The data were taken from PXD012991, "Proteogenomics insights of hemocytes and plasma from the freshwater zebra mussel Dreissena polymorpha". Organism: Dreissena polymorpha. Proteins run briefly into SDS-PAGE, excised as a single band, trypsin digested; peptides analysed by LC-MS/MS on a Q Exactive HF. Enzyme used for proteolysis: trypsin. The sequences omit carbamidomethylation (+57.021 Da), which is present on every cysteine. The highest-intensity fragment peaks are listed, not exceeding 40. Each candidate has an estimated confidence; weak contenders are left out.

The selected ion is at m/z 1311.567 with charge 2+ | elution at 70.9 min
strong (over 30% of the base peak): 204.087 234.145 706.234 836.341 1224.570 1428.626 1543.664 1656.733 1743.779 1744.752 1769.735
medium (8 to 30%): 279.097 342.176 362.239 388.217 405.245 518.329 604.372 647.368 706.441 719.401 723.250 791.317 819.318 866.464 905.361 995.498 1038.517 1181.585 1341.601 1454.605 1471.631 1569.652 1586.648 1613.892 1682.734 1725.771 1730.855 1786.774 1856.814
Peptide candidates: no peptide assigned
Observed mass: 2621.119 Da